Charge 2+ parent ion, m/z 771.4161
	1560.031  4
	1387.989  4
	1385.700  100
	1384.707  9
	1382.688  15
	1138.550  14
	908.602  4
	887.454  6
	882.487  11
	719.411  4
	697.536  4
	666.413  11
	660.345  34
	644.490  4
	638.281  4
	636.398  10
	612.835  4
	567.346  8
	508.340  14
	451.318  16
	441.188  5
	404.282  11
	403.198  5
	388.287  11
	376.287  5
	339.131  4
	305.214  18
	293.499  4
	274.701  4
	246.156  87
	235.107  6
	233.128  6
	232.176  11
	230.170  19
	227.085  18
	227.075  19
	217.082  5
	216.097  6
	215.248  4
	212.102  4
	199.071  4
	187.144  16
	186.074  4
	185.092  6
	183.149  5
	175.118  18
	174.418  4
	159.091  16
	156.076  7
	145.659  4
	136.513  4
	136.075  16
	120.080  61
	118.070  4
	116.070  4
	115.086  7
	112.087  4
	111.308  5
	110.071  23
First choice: (+304.21)-VYVTDWIDAR - fair / (+304.21)-VYVTDWLDAR - speculative
Mass alone cannot separate the I and L versions.
Precursor neutral mass: 1540.818 Da
Annotation (top candidate):
immonium R-NH3 112.09
immonium Y 136.08
immonium W 159.09
y1 175.12
y2 246.16
tag ion 305.21
a1 376.29
b1 404.28
b2 567.35
y5 660.35
b3 666.41
b5 882.49
y9 1138.55

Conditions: The protease here was trypsin. MS/MS acquired on Orbitrap Exploris 480. Fragment peaks have been charge-reduced to 1+ wherever their charge could be determined.